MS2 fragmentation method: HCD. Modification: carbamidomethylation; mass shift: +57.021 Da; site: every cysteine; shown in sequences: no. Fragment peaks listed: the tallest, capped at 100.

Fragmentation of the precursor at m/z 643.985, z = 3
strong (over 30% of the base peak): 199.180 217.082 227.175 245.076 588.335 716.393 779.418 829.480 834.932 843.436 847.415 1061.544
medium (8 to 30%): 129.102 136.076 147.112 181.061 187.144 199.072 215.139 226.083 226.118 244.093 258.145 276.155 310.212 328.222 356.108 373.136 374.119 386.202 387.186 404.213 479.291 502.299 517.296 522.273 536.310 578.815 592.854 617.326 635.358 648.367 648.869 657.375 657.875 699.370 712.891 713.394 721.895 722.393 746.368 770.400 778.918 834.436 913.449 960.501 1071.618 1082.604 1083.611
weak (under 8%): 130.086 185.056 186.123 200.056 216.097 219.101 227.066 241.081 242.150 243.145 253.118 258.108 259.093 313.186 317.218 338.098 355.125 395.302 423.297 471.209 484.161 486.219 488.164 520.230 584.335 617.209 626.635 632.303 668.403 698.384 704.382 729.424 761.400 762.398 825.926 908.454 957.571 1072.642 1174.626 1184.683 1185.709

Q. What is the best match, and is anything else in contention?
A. DEENEELNKLQALQEK, probability 0.99

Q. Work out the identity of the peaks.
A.
y1-H2O 129.10
y1-NH3 130.09
y1 147.11
int. EN-CO 216.10
a2 217.08
int. EN-H2O 226.08
b2-H2O 227.07
int. EE-H2O 241.08
int. LQ 242.15
int. NK 243.15
int. EN 244.09
b2 245.08
int. QE 258.11
y2-H2O 258.15
int. EE 259.09
y2 276.16
int. LQA 313.19
int. EEN-H2O 355.13
b3-H2O 356.11
int. EEN 373.14
b3 374.12
y3-H2O 386.20
y3-NH3 387.19
y3 404.21
y8 2+ 479.29
int. NEEL 486.22
b4 488.16
y4 517.30
y9 2+ 536.31
y10-NH3 2+ 584.34
y5 588.34
y10 2+ 592.85
b5 617.21
y11-H2O 2+ 648.37
y11-NH3 2+ 648.87
y11 2+ 657.38
y11 2+ M+1 657.88
y6-H2O 698.38
y6-NH3 699.37
y12-H2O 2+ 712.89
y12-H2O 2+ M+1 713.39
y6 716.39
y12 2+ 721.90
y12 2+ M+1 722.39
y13-NH3 2+ 770.40
y13 2+ 778.92
y13 2+ M+1 779.42
y7 829.48
y14-H2O 2+ 834.44
y14-NH3 2+ 834.93
y14 2+ 843.44
y8 957.57
y9 1071.62